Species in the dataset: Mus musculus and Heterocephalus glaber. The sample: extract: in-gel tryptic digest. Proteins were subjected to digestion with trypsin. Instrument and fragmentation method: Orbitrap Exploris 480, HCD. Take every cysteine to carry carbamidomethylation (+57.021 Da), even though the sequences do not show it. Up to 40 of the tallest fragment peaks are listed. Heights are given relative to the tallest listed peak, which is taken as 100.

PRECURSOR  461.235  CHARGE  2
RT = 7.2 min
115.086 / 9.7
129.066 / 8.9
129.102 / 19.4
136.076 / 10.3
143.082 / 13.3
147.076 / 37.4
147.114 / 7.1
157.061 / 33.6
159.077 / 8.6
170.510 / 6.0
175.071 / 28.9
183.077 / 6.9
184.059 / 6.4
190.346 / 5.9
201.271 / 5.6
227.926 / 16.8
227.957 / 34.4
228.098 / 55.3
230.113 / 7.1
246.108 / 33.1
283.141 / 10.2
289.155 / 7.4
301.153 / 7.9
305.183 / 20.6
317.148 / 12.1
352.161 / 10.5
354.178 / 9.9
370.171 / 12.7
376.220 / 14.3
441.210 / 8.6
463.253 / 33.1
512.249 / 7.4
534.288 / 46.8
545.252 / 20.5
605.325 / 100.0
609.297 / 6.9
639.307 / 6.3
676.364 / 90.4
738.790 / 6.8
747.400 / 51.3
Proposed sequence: SSAAAASASAK
Confidence: secure
Also possible: none
Calculated mass: 920.4563 Da
Share of listed intensity explained: 78%
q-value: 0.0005
From protein: Hydroxyacyl-coenzyme A dehydrogenase, mitochondrial (HADH, A0A0P6JGZ3)
Residues: 13-23
Neutral mass: 920.455 Da
Specificity: one end was not made by the enzyme
Order not shown by the fragments: S9-A10
Fragment assignments:
int. AA-CO	115.086
y1-H2O	129.102
int. AA	143.082
a2	147.076
y1	147.114
b2-H2O	157.061
int. SA	159.077
b2	175.071
b3-H2O	228.098
int. SAA	230.113
b3	246.108
int. SAAA	301.153
y3	305.183
b4	317.148
b5-H2O	370.171
y4	376.220
b6-H2O	441.210
y5	463.253
y6	534.288
y7	605.325
y8	676.364
y9	747.400